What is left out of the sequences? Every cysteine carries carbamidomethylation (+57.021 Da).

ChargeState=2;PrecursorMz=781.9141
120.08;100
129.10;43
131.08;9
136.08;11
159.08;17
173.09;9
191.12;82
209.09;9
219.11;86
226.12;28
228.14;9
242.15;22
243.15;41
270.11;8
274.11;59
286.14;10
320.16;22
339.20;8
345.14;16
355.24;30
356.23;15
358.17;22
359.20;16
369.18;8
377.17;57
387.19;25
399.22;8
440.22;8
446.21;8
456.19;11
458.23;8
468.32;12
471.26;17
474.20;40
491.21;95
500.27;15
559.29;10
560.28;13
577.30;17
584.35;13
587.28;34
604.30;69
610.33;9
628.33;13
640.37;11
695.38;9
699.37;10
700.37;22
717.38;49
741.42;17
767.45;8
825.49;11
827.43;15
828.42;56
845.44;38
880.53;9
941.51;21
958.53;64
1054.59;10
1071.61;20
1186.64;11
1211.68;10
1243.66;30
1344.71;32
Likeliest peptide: FATGDIIQIINKDD
Confidence: firm
Calculated monoisotopic mass: 1561.7988 Da | Precursor mass error: +9.5 ppm | Intensity explained: 75% | Source protein: 55 kDa erythrocyte membrane protein (MPP1, Q00013) | Observed mass: 1561.814 Da
Fragment assignments: 377.17 = y3, 491.21 = y4, 604.30 = y5, 717.38 = y6, 845.44 = y7, 958.53 = y8, 1071.61 = y9, 1243.66 = y11, 1344.71 = y12, 219.11 = b2, 320.16 = b3, 699.37 = y6-H2O, 827.43 = y7-H2O, 474.20 = b5-H2O, 587.28 = b6-H2O, 700.37 = b7-H2O, 941.51 = b9-H2O, 1054.59 = b10-H2O, 191.12 = a2, 131.08 = int(TG-CO), 159.08 = int(TG), 173.09 = int(AT), 228.14 = int(IN), 242.15 = int(IQ), 243.15 = int(NK), 274.11 = int(TGD), 286.14 = int(GDI), 345.14 = int(ATGD), 355.24 = int(IIQ), 356.23 = int(INK), 358.17 = int(NKD), 387.19 = int(TGDI), 399.22 = int(GDII), 468.32 = int(IIQI), 471.26 = int(INKD), 120.08 = imm F

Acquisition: Material from Homo sapiens was analysed. Fragmentation type: HCD.